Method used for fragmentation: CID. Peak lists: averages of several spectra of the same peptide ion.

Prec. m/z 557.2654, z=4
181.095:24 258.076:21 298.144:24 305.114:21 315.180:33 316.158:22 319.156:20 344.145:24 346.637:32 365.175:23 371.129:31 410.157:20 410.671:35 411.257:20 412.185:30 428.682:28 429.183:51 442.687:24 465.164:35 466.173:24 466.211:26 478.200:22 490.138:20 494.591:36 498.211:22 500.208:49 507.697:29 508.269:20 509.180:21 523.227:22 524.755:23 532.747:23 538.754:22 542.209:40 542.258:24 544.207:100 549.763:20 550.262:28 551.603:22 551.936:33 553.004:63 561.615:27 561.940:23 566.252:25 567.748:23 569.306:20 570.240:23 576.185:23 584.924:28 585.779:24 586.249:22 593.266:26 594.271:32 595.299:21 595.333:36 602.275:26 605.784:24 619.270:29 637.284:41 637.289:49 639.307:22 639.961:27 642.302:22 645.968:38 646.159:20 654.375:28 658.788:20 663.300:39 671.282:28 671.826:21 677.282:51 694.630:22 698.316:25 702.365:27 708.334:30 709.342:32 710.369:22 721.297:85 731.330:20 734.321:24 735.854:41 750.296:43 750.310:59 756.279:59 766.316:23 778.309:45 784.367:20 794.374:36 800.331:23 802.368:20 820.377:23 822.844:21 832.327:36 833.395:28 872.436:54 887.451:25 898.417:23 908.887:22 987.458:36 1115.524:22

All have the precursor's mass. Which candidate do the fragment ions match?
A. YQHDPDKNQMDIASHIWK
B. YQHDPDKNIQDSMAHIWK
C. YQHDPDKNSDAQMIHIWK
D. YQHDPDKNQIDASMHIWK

Choice B, YQHDPDKNIQDSMAHIWK. Count the b and y ions that match: 8 for A, 13 for B, 8 for C and 10 for D.

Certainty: confident, 99%
Fragment assignments: y5 = 654.375 | y7 +SM = 872.436 | y8 +D = 987.458 | y9 +Q = 1115.524 | y11(2+) +NI = 671.826 | y12(2+) +K = 735.854 | y14(3+) +PD = 561.615 | b3 +YQH = 429.183 | b4 +D = 544.207 | b6 +PD = 756.279 | b7(2+) +K = 442.687 | b12(2+) = 721.297 | b15(3+) +MAH = 594.271 | y2-H2O = 315.180 | y2-NH3 = 316.158 | y9-NH3(2+) = 549.763 | y10-H2O(2+) = 605.784 | y11-NH3(2+) = 663.300 | y13-H2O(2+) = 784.367 | y14-NH3(2+) = 833.395 | b13-NH3(2+) = 778.309 | prec-NH3(4+) = 553.004 | int. HDPD = 465.164 | int. QHDP = 478.200 | y14(3+) M+1 = 561.940